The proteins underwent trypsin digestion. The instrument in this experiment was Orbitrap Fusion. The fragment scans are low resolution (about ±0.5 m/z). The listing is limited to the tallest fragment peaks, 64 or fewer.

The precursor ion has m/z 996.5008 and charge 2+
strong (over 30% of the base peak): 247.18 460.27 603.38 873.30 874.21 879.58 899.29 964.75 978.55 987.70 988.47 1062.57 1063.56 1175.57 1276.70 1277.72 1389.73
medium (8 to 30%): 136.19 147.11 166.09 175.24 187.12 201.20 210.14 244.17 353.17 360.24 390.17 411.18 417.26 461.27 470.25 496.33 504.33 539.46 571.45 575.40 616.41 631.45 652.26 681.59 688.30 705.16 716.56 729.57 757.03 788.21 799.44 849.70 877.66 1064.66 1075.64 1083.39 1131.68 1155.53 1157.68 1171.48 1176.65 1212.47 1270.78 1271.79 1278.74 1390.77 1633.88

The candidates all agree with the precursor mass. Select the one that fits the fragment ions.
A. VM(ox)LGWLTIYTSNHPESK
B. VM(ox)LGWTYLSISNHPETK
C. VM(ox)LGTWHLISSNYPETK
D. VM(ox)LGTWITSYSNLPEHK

The answer is A.

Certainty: very high, 99%
Peaks accounted for: [(136.19, "immonium Y"), (147.11, "y(1)"), (247.18, "b(2)"), (360.24, "b(3)"), (417.26, "b(4)"), (460.27, "y(4)"), (575.40, "a(5)"), (603.38, "b(5)"), (716.56, "b(6)"), (799.44, "b(7)-H2O"), (873.30, "y(15)++"), (899.29, "y(8)"), (987.70, "precursor-H2O++"), (1062.57, "y(9)"), (1063.56, "y(9) isotope"), (1075.64, "b(9)-H2O"), (1157.68, "y(10)-H2O"), (1175.57, "y(10)"), (1276.70, "y(11)"), (1277.72, "y(11) isotope"), (1389.73, "y(12)"), (1390.77, "y(12) isotope")]